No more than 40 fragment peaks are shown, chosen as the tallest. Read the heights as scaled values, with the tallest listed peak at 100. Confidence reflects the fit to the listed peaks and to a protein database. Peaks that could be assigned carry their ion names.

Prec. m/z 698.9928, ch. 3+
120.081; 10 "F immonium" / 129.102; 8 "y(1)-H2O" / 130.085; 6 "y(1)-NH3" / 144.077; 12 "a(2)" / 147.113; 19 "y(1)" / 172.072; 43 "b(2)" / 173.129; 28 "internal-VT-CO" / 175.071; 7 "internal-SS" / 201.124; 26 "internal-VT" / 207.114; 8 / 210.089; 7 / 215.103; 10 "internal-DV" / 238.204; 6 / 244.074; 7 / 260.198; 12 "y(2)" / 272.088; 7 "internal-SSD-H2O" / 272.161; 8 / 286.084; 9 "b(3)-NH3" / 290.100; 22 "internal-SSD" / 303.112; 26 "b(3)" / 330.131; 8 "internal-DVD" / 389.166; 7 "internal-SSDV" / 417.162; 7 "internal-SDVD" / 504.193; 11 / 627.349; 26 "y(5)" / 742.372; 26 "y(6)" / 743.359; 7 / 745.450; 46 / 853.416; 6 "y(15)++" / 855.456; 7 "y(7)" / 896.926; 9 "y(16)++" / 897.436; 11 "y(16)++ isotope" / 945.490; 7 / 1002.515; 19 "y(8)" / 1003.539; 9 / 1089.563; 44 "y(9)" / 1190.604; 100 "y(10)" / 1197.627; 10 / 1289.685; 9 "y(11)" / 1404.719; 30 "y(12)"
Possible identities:
1. NGMSSDVDVTSFIDHTEIK (99%)
Cleavages seen: 13 of 18
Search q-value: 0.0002
Measured neutral mass: 2093.957 Da
Residues whose order the peaks leave open: N1-G2, S5-V7, H15-E17

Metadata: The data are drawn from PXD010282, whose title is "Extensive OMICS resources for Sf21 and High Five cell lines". The study covers Spodoptera frugiperda and Trichoplusia ni. The sample: strain: High Five; material: cells; extract: tryptic peptides, high pH reversed-phase prefractionated; method: MaxQuant Andromeda peak list, HCD FTMS. Peptides were produced with trypsin as the protease. Fragment peaks have been charge-reduced to 1+ wherever their charge could be determined.